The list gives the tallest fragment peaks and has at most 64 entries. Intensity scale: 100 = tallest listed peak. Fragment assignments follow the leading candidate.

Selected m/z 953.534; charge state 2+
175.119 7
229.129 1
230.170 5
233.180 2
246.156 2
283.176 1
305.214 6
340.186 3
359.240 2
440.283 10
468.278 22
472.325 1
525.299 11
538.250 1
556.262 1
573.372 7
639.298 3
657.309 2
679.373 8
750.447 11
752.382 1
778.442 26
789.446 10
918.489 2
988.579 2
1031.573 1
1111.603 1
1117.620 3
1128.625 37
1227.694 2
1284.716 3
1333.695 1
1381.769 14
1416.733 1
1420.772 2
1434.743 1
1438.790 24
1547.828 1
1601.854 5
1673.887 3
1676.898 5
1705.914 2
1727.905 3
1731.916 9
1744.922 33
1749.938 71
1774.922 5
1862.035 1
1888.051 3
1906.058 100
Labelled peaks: 175.119 y(1) +R, 246.156 y(2) +A, 359.240 y(3) +I, 472.325 y(4) +I, 573.372 y(5) +T, 789.446 y(7) +SE, 918.489 y(8) +E, 1031.573 y(9) +L, 1128.625 y(10) +P, 1227.694 y(11) +V, 1284.716 y(12) +G, 1381.769 y(13) +P, 1438.790 y(14) +G, 468.278 b(1) +[TMTpro]-Y, 525.299 b(2) +G, 679.373 b(4) +PG, 778.442 b(5) +V, 988.579 b(7) +PL, 1117.620 b(8) +E, 1333.695 b(10) +SE, 1434.743 b(11) +T, 1547.828 b(12) +I, 229.129 y(2)-NH3, 1111.603 y(10)-NH3, 1420.772 y(14)-H2O, 1416.733 b(11)-H2O, 440.283 a(1), 750.447 a(5), 1906.058 parent, 340.186 int. PLE, 556.262 int. PLESE, 657.309 int. PLESET, 305.214 whole tag
Best candidate: [TMTpro]-YGPGVPLESETIIAR
Confidence: very strong
Close rivals: none
Molecular formula: C80[13C]7H141N19[15N]2O26
Monoisotopic mass: 1905.0532 Da
Explained intensity: 68%
Bond coverage: 13 of 14
Species: Python bivittatus
Observed mass: 1905.053 Da

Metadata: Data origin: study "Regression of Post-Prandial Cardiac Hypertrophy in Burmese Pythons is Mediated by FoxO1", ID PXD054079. Sample from Python bivittatus. Peptides were generated by digestion with trypsin. Acquired on Q Exactive HF-X. Processing: isotope clusters collapsed and converted to charge 1; other peaks left as measured.